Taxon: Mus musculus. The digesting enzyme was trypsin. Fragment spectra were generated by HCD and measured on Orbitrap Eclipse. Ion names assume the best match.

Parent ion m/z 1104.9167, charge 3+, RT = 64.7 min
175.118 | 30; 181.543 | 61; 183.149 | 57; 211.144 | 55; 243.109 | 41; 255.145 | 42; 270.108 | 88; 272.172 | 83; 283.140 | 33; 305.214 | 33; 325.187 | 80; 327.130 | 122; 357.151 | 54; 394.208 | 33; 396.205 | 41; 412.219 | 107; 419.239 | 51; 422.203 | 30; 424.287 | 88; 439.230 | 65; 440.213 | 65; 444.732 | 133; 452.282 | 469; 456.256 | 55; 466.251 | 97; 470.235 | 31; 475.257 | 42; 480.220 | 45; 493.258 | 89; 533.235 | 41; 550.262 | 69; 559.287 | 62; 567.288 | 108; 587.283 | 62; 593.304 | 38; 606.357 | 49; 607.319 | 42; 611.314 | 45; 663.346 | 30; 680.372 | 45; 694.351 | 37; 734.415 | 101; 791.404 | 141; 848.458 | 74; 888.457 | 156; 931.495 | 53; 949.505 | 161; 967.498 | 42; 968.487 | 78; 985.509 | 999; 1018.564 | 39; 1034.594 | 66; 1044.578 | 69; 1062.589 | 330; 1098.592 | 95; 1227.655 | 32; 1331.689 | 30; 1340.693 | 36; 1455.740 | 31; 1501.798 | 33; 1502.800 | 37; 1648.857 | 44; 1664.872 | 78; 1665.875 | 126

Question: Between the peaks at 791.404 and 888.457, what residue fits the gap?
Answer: The spacing of 97.053 matches proline (P), whose residue mass is 97.053.

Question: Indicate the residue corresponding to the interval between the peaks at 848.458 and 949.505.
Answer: Difference 101.047, in line with threonine (T) (residue mass 101.048).

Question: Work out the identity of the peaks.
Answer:
* 175.118 = y1
* 183.149 = internal-LP-CO
* 211.144 = internal-LP
* 243.109 = internal-QN
* 255.145 = y2-NH3
* 270.108 = internal-PGD
* 272.172 = y2
* 283.140 = internal-PGQ
* 305.214 = cleaved tag
* 325.187 = internal-PLN
* 327.130 = internal-PGDG
* 357.151 = internal-NNQ
* 396.205 = y7++
* 419.239 = y3
* 424.287 = a1
* 439.230 = internal-PLNN
* 440.213 = internal-PGDGL
* 444.732 = y8++
* 452.282 = b1
* 470.235 = internal-LNNQ
* 493.258 = y9++
* 567.288 = internal-PLNNQ
* 587.283 = internal-PGDGLF
* 606.357 = b3
* 607.319 = y5
* 611.314 = internal-PGQNTL
* 680.372 = internal-PLNNQL
* 694.351 = y6
* 734.415 = b4
* 791.404 = y7
* 848.458 = b5
* 888.457 = y8
* 931.495 = b6-H2O
* 949.505 = b6
* 967.498 = y9-H2O
* 968.487 = y9-NH3
* 985.509 = y9
* 1034.594 = a7
* 1044.578 = b7-H2O
* 1062.589 = b7
* 1098.592 = y10
* 1331.689 = b10
* 1340.693 = y12
* 1501.798 = b12
* 1502.800 = b12 iso1
* 1648.857 = b13
* 1664.872 = y15
* 1665.875 = y15 iso1

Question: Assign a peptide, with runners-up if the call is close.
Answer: [+304.2071]-FPGQNTLPGDGLFPLNNQLPPPSSTFPR (0.99)

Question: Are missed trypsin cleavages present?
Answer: None present.